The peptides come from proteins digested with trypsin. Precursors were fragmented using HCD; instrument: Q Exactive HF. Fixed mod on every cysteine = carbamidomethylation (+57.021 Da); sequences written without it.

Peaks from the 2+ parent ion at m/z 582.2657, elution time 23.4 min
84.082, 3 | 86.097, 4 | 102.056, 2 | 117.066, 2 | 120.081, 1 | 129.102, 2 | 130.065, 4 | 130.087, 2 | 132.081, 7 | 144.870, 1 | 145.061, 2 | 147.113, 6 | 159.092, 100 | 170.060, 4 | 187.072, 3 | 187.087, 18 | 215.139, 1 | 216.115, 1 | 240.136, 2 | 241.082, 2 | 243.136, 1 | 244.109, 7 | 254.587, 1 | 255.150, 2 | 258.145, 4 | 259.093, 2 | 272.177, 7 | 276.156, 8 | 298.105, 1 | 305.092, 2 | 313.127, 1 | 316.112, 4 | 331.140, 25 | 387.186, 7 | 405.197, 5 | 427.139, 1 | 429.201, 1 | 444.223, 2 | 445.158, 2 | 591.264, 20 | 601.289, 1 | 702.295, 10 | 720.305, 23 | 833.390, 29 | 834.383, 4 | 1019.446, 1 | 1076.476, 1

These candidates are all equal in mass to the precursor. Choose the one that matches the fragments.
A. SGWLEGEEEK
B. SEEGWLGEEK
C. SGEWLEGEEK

SGWLEGEEEK (A).

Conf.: 0.99
Identified fragments: {"84.08": "imm K-17", "86.10": "imm L/I", "102.06": "imm E", "117.07": "a2", "129.10": "y1-18", "130.09": "y1-17", "145.06": "b2", "147.11": "y1", "159.09": "imm W", "187.07": "int EG", "215.14": "int LE-28", "216.12": "int GW-28", "241.08": "int EE-18", "243.14": "int LE", "244.11": "int GW", "258.15": "y2-18", "259.09": "int EE", "276.16": "y2", "298.11": "int EGE-18", "313.13": "b3-18", "316.11": "int EGE", "331.14": "b3", "387.19": "y3-18", "405.20": "y3", "429.20": "int LEGE", "444.22": "b4", "445.16": "int EGEE", "591.26": "y5", "702.30": "y6-18", "720.31": "y6", "833.39": "y7", "1076.48": "y9"}